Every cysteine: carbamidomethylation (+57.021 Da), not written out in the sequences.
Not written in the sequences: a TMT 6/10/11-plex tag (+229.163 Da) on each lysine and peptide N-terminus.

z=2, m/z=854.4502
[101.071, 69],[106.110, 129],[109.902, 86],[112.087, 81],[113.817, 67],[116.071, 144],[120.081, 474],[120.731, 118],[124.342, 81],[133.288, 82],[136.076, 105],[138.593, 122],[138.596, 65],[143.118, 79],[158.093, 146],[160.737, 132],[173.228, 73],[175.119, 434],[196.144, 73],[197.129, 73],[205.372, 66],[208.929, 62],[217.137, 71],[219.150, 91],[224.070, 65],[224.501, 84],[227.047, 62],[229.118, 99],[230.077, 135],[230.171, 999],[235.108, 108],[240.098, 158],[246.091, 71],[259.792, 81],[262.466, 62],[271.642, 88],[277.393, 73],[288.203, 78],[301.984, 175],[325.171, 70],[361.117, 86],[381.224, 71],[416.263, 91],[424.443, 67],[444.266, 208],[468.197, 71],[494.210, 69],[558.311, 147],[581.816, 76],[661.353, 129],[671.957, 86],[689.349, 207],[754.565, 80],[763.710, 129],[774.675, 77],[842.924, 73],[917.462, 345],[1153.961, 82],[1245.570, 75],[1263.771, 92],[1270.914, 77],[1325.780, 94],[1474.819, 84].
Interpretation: VDNMLDFVEQLR (prob. 99%)
Formula: C72[13C]4H123N18[15N]O23S
Theoretical neutral mass: 1706.8864 Da
Precursor mass error: -0.4 ppm
Cleavages seen: 7 of 11
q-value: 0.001
Observed mass: 1706.886 Da
Order not fixed by the main ion series: V1-D2, L5-D6, F7-E9
Assigned peaks: {"175.119": "y1 +R", "288.203": "y2 +L", "416.263": "y3 +Q", "444.266": "b2 +VD", "558.311": "b3 +N", "689.349": "b4 +M", "917.462": "b6 +LD", "158.093": "y1-NH3", "661.353": "a4", "361.117": "int(DNM)", "101.071": "imm Q", "112.087": "imm R-NH3", "120.081": "imm F", "230.171": "cleaved tag"}

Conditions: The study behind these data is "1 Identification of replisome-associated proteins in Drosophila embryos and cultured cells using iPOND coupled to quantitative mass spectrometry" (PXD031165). Taxonomy: Drosophila melanogaster. Sample details: material: whole embryos; time: 3-5 h after egg laying (post-MZT); extract: iPOND streptavidin pull-down of EdU-labelled nascent chromatin; multiplexed conditions: EdU pulse and thymidine chase replicates. Enzyme: trypsin. The experiment used HCD for fragmentation.